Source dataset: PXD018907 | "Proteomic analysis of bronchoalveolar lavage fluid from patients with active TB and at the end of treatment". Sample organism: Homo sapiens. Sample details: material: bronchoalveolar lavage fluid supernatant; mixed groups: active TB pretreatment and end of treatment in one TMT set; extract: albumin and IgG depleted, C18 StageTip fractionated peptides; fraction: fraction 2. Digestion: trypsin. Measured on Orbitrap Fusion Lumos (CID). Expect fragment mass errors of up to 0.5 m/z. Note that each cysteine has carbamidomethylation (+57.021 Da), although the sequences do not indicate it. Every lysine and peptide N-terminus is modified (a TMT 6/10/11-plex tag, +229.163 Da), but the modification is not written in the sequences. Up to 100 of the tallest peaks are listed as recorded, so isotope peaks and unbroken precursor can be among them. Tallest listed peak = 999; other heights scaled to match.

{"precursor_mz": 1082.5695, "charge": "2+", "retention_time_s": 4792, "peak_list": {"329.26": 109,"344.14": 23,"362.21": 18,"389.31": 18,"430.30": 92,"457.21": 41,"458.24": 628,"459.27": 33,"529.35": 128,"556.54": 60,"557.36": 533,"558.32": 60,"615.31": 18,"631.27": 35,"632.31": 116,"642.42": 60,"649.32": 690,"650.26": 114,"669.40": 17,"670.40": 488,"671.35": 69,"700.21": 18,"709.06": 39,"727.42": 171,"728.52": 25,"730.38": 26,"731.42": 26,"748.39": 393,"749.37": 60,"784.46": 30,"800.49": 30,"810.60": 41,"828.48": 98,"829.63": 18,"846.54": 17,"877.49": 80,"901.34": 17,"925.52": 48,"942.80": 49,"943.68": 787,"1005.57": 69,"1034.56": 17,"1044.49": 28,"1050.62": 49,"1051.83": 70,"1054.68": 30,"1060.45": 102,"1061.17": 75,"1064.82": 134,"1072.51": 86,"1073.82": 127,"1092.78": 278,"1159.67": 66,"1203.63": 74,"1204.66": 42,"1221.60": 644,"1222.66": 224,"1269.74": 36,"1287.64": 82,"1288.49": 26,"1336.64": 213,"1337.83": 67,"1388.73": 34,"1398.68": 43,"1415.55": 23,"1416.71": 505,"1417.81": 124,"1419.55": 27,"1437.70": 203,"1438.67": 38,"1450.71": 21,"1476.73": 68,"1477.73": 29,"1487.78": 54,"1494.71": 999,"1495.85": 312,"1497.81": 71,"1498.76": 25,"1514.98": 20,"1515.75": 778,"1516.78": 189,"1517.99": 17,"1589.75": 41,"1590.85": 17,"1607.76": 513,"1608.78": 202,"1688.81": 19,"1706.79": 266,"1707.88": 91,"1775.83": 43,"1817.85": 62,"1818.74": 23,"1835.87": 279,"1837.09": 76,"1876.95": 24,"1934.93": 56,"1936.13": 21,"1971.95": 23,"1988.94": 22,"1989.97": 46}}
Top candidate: VEVIGTDESQEVPYTIR
Est. probability: 0.99
Modified residues: only the fixed ones
Chemical formula: C92[13C]4H155N22[15N]O33
Theoretical neutral mass: 2163.1262 Da
Precursor error: -0.8 ppm
Bond coverage: 15 of 16
Protein's organism: Homo sapiens
Interpreted peaks: 389.31 is y3 +TIR, 649.32 is y5 +PY, 748.39 is y6 +V, 877.49 is y7 +E, 1005.57 is y8 +Q, 1221.60 is y10 +ES, 1336.64 is y11 +D, 1437.70 is y12 +T, 1494.71 is y13 +G, 1607.76 is y14 +I, 1706.79 is y15 +V, 1835.87 is y16 +E, 329.26 is b1 +V, 458.24 is b2 +E, 557.36 is b3 +V, 670.40 is b4 +I, 727.42 is b5 +G, 828.48 is b6 +T, 943.68 is b7 +D, 1072.51 is b8 +E, 1159.67 is b9 +S, 1287.64 is b10 +Q, 1416.71 is b11 +E, 1515.75 is b12 +V, 1775.83 is b14 +PY, 1876.95 is b15 +T, 1989.97 is b16 +I, 631.27 is y5-H2O, 632.31 is y5-NH3, 730.38 is y6-H2O, 1203.63 is y10-H2O, 1476.73 is y13-H2O, 1589.75 is y14-H2O, 1688.81 is y15-H2O, 1817.85 is y16-H2O, 810.60 is b6-H2O, 925.52 is b7-H2O, 1054.68 is b8-H2O, 1269.74 is b10-H2O, 1398.68 is b11-H2O, 1497.81 is b12-H2O, 1971.95 is b16-H2O, 430.30 is a2, 529.35 is a3, 642.42 is a4, 800.49 is a6, 1388.73 is a11, 1487.78 is a12, 1073.82 is precursor-H2O 2+, 459.27 is b2 13C, 558.32 is b3 13C, 650.26 is y5 13C, 671.35 is b4 13C, 728.52 is b5 13C, 749.37 is y6 13C, 829.63 is b6 13C, 1222.66 is y10 13C, 1288.49 is b10 13C, 1337.83 is y11 13C, 1417.81 is b11 13C, 1438.67 is y12 13C, 1495.85 is y13 13C, 1516.78 is b12 13C, 1590.85 is y14-H2O 13C, 1608.78 is y14 13C, 1707.88 is y15 13C, 1818.74 is y16-H2O 13C